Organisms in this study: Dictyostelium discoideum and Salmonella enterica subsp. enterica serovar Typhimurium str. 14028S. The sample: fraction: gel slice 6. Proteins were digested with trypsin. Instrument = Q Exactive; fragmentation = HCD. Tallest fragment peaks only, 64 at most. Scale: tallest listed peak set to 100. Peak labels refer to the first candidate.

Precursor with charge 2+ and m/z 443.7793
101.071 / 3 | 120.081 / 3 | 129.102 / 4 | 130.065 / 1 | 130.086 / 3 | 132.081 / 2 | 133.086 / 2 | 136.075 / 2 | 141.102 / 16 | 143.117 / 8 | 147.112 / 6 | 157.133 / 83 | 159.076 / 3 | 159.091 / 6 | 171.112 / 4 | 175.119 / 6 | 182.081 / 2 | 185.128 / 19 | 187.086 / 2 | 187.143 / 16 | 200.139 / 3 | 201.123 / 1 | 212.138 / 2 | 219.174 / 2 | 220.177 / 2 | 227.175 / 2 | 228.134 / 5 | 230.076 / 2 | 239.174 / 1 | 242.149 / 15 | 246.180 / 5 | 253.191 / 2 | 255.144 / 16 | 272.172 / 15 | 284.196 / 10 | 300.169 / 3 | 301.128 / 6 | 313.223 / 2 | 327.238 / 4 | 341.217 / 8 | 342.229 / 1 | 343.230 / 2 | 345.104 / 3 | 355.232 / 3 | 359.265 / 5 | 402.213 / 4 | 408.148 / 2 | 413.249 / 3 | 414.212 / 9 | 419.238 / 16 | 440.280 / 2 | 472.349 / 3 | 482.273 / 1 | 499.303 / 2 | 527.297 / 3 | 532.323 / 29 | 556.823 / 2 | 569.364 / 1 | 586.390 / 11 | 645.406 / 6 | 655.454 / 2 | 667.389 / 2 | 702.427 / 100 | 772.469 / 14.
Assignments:
175.12 → y(1)
272.17 → y(2)
419.24 → y(3)
532.32 → y(4)
645.41 → y(5)
702.43 → y(6)
185.13 → b(2)
242.15 → b(3)
355.23 → b(4)
255.14 → y(2)-NH3
402.21 → y(3)-NH3
157.13 → a(2)
327.24 → a(4)
143.12 → int IG-CO
171.11 → int IG
227.18 → int LL
284.20 → int IGL
120.08 → immonium F
Best match: AIGLLFPR
Confidence: 0.99
Monoisotopic mass: 885.5436 Da
Error: +0.5 ppm
Share of listed intensity explained: 66%
Organism: Dictyostelium discoideum
Precursor neutral mass: 885.544 Da
Order not fixed by the main ion series: A1-I2